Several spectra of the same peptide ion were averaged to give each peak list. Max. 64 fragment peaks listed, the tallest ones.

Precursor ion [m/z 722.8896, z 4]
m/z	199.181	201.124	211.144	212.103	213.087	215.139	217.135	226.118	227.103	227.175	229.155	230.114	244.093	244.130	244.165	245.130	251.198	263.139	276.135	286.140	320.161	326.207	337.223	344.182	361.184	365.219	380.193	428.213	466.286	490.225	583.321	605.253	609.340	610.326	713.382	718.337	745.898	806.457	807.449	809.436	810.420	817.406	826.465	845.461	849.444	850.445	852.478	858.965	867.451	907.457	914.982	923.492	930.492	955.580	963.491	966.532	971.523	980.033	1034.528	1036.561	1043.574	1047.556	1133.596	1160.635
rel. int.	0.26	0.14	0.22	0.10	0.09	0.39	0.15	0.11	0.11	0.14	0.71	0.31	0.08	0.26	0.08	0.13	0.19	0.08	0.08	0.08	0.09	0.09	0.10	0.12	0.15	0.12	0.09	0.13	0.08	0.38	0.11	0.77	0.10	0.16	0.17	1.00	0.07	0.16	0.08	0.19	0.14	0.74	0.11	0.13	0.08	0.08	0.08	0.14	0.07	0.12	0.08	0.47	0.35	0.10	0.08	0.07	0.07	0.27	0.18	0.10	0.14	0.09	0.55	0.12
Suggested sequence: LLDLEHQNAVKLDQVEILVLDEADR - almost certain
Chemical formula: C126H210N34O43 | Calculated mass: 2887.5291 Da | Matched intensity: 51% | Backbone bonds with an ion: 14 of 24 | From protein: ATP-dependent RNA helicase RhlE (rhlE, P25888) | Residues: 136-160 | Taxon: Escherichia coli | Order taken from the database: D3-Q7, K11-Q14, A23-R25
Peak labels:
ion	m/z
y6	718.337
y5	605.253
y7	817.406
b10	1133.596
b16(2+)	923.492
y4	490.225
y8	930.492
b17(2+)	980.033
a2	199.181
b14(2+)	809.436
b9	1034.528
y3	361.184
b15(2+)	858.965
b2	227.175
y9	1043.574
internal LEH	380.193
b16-NH3(2+)	914.982
b7 isotope	850.445
b8	963.491
b7	849.444
internal DQ	244.093
b17-NH3(2+)	971.523

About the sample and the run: Species sampled: Escherichia coli. MS/MS fragmentation: HCD.